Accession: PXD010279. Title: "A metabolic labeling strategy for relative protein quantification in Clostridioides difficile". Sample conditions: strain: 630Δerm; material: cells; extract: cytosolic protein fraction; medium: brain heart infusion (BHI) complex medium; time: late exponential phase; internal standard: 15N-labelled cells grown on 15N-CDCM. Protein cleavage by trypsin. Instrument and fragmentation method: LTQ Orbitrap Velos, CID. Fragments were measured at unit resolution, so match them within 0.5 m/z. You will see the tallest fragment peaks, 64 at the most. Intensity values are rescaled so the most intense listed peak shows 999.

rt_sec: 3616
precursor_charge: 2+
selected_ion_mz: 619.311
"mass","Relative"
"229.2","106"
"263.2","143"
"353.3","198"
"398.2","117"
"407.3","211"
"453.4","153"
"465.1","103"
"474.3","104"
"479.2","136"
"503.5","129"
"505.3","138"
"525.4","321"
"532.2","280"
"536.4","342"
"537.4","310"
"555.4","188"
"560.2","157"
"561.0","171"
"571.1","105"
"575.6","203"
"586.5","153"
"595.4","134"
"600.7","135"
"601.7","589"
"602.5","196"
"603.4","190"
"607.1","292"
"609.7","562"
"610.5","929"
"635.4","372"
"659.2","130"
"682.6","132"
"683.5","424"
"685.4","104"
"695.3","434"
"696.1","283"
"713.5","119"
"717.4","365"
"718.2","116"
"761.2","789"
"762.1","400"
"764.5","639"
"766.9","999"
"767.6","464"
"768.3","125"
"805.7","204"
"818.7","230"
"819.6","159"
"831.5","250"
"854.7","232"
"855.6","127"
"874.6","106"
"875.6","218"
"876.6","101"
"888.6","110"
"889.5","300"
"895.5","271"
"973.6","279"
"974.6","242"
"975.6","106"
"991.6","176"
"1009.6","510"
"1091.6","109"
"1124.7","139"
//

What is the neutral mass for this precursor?
The neutral mass is 1236.607 Da, from (m/z − 1.00728) × 2.

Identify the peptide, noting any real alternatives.
LDNMEVEFLK
Assignment confidence: 99%
Runners-up: none

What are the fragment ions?
229.2 b2; 407.3 y3; 474.3 b4; 505.3 y8++; 536.4 y4; 610.5 parent-H2O++; 635.4 y5; 685.4 b6-NH3; 764.5 y6; 831.5 b7; 895.5 y7; 991.6 y8-H2O; 1009.6 y8; 1091.6 b9; 1124.7 y9

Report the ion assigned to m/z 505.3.
The peak at m/z 505.3 belongs to y8++, i.e. the last 8 residues (NMEVEFLK), charge 2+.

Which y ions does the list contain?
y3, y4, y5, y6, y7, y8 and y9.

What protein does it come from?
Ribonuclease J (rnj, Q18BF6), residues 131 to 140.

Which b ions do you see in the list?
b2, b4, b7 and b9.